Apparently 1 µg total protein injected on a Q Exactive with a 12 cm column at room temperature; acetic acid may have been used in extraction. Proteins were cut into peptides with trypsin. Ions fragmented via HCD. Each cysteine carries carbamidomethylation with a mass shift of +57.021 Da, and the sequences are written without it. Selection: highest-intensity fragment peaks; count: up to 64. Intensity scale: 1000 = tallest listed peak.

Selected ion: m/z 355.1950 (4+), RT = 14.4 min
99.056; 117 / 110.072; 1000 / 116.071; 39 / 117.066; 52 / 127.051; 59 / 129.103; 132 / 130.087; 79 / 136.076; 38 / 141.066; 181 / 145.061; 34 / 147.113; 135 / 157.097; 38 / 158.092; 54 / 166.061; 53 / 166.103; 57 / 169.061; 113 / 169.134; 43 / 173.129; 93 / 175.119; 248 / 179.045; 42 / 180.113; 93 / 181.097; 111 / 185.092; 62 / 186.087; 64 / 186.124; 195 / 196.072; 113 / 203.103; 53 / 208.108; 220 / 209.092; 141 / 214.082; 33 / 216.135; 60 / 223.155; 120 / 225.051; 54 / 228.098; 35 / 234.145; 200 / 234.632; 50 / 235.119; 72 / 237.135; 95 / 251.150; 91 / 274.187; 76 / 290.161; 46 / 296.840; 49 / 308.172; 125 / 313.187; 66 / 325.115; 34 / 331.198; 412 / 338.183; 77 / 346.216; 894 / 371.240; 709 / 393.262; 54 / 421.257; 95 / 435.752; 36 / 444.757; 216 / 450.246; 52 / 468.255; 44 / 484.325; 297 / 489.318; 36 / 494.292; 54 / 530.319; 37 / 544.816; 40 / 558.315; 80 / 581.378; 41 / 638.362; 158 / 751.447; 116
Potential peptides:
#1 ANGSTVHIGIHPSK 99%
Molecular formula: C61H100N20O19 | Precursor mass error: +2.5 ppm | Bonds covered: 10 of 13
Fragment assignments: [(147.113, "y1"), (234.145, "y2"), (331.198, "y3"), (166.103, "y3++"), (468.255, "y4"), (234.632, "y4++"), (638.362, "y6"), (751.447, "y7"), (444.757, "y8++"), (296.840, "y8+++"), (494.292, "y9++"), (544.816, "y10++"), (186.087, "b2"), (129.103, "y1-H2O"), (130.087, "y1-NH3"), (216.135, "y2-H2O"), (313.187, "y3-H2O"), (157.097, "y3-H2O++"), (450.246, "y4-H2O"), (435.752, "y8-H2O++"), (169.061, "b2-NH3"), (158.092, "a2"), (308.172, "int(HIG)"), (338.183, "int(TVH)"), (421.257, "int(HIGI)"), (110.072, "imm. H")]